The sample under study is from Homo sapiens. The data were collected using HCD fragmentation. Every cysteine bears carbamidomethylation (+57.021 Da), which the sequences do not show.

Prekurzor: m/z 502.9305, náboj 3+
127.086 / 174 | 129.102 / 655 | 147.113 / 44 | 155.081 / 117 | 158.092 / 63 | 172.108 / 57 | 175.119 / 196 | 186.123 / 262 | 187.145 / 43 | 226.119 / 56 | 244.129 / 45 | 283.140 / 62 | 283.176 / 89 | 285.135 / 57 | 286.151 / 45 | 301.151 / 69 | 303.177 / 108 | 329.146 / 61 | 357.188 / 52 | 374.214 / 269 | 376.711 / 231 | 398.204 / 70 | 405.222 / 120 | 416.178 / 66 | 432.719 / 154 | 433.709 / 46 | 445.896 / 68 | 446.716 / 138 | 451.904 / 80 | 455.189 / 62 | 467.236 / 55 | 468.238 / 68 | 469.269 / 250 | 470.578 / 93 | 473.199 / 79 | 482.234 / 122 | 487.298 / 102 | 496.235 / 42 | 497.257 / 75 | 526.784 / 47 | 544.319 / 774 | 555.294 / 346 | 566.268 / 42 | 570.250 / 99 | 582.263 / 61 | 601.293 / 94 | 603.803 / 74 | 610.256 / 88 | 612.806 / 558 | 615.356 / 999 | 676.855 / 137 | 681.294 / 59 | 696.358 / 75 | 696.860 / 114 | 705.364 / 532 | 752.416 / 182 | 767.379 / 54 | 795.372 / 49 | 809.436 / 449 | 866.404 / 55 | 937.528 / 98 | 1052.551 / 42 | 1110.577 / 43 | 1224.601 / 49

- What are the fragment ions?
  127.086 [a2], 155.081 [b2], 158.092 [y1-NH3], 175.119 [y1], 186.123 [int GK], 244.129 [int KN(+0.98)], 283.176 [b3], 286.151 [y3-NH3], 301.151 [int GKN(+0.98)], 303.177 [y3], 357.188 [y4-NH3], 374.214 [y4], 376.711 [y8²⁺], 398.204 [b4], 405.222 [y9²⁺], 416.178 [int KN(+0.98)GD], 446.716 [b9²⁺], 469.269 [y10²⁺], 470.578 [y15³⁺], 482.234 [b10²⁺], 487.298 [y5], 497.257 [prec-NH3³⁺], 526.784 [y11²⁺], 544.319 [y6], 555.294 [y12²⁺], 570.250 [b6], 603.803 [y13-H2O²⁺], 612.806 [y13²⁺], 615.356 [y7], 676.855 [y14²⁺], 696.358 [y15-H2O²⁺], 696.860 [y15-H2O²⁺ isotope], 705.364 [y15²⁺], 752.416 [y8], 809.436 [y9], 937.528 [y10], 1052.551 [y11], 1224.601 [y13]

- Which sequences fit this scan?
  PGKN(+0.98)GDKGHAGLAGAR
Certainty: 99%